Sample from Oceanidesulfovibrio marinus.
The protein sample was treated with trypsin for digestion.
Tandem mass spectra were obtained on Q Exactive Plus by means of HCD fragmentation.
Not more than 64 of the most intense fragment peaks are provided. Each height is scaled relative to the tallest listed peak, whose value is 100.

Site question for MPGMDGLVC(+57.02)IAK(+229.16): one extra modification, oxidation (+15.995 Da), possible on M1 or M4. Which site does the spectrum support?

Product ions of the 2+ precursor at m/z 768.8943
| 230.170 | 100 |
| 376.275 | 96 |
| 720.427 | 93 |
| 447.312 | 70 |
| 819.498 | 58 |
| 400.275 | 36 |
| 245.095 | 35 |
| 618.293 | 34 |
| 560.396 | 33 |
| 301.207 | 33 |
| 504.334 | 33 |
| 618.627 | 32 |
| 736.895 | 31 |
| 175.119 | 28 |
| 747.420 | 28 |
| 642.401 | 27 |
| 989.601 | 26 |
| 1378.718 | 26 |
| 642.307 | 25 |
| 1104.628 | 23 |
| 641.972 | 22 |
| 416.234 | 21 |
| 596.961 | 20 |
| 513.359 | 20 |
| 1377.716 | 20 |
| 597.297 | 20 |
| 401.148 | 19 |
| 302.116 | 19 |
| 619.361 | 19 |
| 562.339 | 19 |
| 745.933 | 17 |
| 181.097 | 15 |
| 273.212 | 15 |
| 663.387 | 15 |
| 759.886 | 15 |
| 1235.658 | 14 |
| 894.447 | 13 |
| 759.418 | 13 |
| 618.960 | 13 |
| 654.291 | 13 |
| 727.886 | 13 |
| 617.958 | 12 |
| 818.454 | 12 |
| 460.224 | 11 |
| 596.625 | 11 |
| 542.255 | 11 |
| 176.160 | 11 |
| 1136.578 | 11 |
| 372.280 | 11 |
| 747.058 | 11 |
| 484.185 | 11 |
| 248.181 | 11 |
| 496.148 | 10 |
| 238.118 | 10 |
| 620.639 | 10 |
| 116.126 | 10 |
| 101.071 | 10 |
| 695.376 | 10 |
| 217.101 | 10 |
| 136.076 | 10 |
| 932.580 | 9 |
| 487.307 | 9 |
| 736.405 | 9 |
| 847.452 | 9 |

Agreement with b2 at 245.095, b3 at 302.116 and y9 at 1235.658 is found for M1 but not for M4. Result: site M1, M(+15.99)PGMDGLVC(+57.02)IAK(+229.16).

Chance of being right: 98%
Fragment matches: 181.097 (b2-CH4SO) | 217.101 (a2) | 230.170 (tag ion) | 238.118 (b3-CH4SO) | 245.095 (b2) | 302.116 (b3) | 376.275 (y1) | 401.148 (internal PGMD) | 447.312 (y2) | 484.185 (b5-CH4SO) | 560.396 (y3) | 654.291 (b7-CH4SO) | 695.376 (y11 2+) | 720.427 (y4) | 736.895 (precursor-CH4SO 2+) | 759.886 (precursor-H2O 2+) | 819.498 (y5) | 932.580 (y6) | 989.601 (y7) | 1104.628 (y8) | 1235.658 (y9)